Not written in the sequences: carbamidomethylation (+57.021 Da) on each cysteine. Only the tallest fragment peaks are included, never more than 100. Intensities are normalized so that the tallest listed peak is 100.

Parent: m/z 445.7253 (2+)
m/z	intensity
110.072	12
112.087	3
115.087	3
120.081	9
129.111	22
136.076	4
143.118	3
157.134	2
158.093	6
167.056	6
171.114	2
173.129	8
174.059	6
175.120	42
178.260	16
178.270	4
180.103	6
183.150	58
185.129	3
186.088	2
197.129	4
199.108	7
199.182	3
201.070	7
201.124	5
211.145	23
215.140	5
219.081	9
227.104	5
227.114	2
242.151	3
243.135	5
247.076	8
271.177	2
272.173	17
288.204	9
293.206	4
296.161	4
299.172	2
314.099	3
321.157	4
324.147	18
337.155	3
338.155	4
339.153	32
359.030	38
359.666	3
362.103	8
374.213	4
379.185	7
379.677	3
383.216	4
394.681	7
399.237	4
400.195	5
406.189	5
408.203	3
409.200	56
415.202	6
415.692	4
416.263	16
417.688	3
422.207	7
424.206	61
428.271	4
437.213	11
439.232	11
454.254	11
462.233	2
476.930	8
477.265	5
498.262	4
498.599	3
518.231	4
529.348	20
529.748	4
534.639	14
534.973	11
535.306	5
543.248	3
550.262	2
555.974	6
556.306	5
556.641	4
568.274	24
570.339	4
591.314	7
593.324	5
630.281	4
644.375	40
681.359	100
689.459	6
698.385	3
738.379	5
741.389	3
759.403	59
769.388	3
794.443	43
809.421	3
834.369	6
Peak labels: 175.120: y1 | 288.204: y2 | 416.263: y3 | 529.348: y4 | 644.375: y5 | 759.403: y6 | 247.076: b2 | 362.103: b3 | 158.093: y1-NH3 | 271.177: y2-NH3 | 399.237: y3-NH3 | 741.389: y6-H2O | 219.081: a2 | 437.213: prec-NH3(2+) | 112.087: imm(R-NH3)
Potential peptides:
#1 MN(deam)DIQLR (99%)
Chemical formula: C36H63N11O13S; Calculated mass: 889.4328 Da; Precursor mass error: +3.7 ppm; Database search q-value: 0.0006

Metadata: The sample is from Rhizobium etli CFN 42. Sample conditions: strain: CFN42; material: bacteroids from root nodules; setting: symbiosis with Phaseolus vulgaris; time: 18 days post-inoculation. enzyme=trypsin. Spectra were acquired by HCD fragmentation; the instrument was LTQ.